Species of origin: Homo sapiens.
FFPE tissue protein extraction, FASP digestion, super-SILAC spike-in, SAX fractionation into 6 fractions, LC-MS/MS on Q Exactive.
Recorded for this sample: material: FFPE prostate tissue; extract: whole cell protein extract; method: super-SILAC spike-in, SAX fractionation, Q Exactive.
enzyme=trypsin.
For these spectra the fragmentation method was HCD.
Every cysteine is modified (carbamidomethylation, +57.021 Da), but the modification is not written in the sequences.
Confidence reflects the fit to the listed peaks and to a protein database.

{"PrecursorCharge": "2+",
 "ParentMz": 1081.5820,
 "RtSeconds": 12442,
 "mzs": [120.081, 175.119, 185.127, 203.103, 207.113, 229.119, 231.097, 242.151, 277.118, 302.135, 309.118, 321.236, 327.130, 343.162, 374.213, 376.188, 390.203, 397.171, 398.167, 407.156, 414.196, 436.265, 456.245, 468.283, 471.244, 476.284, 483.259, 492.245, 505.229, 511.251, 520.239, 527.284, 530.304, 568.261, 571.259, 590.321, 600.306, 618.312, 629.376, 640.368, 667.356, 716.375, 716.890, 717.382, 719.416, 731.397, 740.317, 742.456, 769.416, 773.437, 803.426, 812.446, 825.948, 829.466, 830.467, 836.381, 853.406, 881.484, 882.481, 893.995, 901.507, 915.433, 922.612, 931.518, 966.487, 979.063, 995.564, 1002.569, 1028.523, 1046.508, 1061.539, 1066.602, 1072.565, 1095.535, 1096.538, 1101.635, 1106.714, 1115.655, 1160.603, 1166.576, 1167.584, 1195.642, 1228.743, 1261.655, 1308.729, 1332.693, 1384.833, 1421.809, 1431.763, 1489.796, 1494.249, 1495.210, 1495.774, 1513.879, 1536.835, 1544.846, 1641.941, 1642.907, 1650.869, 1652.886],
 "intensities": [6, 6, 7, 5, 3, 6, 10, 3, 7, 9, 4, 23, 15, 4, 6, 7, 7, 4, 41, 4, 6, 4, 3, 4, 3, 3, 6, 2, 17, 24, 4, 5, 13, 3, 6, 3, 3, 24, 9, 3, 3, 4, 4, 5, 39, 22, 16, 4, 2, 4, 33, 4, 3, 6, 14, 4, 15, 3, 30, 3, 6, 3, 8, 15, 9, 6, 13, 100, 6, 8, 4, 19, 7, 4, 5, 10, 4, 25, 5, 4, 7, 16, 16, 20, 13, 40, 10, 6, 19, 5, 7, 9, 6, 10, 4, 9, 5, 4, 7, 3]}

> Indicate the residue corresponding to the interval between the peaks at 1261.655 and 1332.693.
The match is alanine (A): gap 71.038, residue mass 71.037.

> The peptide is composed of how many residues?
19 amino acid residues.

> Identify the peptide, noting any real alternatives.
DLFELLVACVAKPTETISR - near certain, 99%

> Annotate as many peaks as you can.
120.081 = F immonium, 175.119 = y1, 229.119 = b2, 376.188 = b3, 390.203 = int LFE, 456.245 = int KPTE, 476.284 = y4, 505.229 = b4, 590.321 = a5, 600.306 = b5-18, 618.312 = b5, 731.397 = b6, 803.426 = y7, 812.446 = b7-18, 829.466 = y15^2+, 830.467 = b7, 893.995 = y16^2+, 901.507 = b8, 931.518 = y8, 1002.569 = y9, 1061.539 = b9, 1072.565 = precursor-18^2+, 1101.635 = y10, 1160.603 = b10, 1261.655 = y11, 1332.693 = y12, 1431.763 = y13, 1544.846 = y14

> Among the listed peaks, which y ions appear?
y1, y4, y7, y8, y9, y10, y11, y12, y13, y14, y15 and y16.

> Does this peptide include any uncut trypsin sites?
No.

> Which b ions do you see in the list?
b2, b3, b4, b5, b6, b7, b8, b9 and b10.